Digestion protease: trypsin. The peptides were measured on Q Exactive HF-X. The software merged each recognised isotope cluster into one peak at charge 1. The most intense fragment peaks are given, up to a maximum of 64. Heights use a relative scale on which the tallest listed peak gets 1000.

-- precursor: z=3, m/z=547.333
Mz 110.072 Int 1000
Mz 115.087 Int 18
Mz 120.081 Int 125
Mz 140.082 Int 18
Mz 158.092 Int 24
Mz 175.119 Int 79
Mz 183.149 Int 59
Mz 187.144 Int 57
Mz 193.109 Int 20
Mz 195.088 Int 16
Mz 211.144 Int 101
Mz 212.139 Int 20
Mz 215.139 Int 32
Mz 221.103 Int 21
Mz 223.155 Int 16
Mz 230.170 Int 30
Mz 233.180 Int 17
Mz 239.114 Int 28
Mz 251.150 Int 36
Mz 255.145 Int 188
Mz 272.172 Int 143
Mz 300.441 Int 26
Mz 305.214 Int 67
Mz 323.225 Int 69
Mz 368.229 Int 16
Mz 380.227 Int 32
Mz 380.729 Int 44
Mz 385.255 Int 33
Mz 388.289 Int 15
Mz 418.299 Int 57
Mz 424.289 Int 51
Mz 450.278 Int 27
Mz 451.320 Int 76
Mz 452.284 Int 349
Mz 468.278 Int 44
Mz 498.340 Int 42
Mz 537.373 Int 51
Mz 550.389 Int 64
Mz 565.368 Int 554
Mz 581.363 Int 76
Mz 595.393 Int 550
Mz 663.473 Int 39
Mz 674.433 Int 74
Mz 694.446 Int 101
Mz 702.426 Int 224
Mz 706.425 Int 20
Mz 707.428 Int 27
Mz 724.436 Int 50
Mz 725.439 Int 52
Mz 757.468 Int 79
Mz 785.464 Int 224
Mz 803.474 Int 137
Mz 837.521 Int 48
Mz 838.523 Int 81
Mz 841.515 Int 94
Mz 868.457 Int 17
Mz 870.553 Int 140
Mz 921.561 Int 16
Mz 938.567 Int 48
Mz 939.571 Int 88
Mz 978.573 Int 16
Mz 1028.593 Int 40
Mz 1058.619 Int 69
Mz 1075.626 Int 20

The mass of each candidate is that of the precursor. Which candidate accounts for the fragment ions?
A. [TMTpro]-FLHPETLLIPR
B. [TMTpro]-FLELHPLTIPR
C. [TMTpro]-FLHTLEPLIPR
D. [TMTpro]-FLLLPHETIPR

The answer is C.

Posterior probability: 99%
Fragment assignments: 110.07 = immonium H; 120.08 = immonium F; 158.09 = y1-17; 175.12 = y1; 183.15 = PL-28 internal; 187.14 = TL-28 internal; 211.14 = PL internal; 215.14 = TL internal; 221.10 = HT-18 internal; 223.16 = LH-28 internal; 239.11 = HT internal; 251.15 = LH internal; 255.15 = y2-17; 272.17 = y2; 305.21 = whole tag; 368.23 = y3-17; 385.26 = y3; 424.29 = a1; 452.28 = b1; 498.34 = y4; 537.37 = a2; 565.37 = b2; 595.39 = y5; 674.43 = a3; 702.43 = b3; 706.43 = y6-18; 724.44 = y6; 785.46 = b4-18; 803.47 = b4; 837.52 = y7; 938.57 = y8; 1075.63 = y9